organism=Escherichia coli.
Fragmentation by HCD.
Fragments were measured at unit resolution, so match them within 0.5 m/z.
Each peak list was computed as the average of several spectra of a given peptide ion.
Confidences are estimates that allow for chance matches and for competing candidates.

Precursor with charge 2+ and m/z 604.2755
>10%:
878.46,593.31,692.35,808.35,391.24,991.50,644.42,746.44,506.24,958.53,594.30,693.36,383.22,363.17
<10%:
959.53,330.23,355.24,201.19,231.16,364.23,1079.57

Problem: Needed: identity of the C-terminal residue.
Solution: R, arginine.

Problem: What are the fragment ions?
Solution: 391.24 (y3), 506.24 (y4), 593.31 (y5), 692.35 (y6), 878.46 (y8), 991.50 (y9), 330.23 (b3), 383.22 (b4-H2O), 594.30 (y5 13C), 693.36 (y6 13C)

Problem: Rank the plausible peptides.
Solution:
* ESLADVSDSER	0.99

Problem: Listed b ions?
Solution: b3.

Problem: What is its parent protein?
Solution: dTDP-glucose 4,6-dehydratase 1 (rfbB, P37759), residues 41 to 51.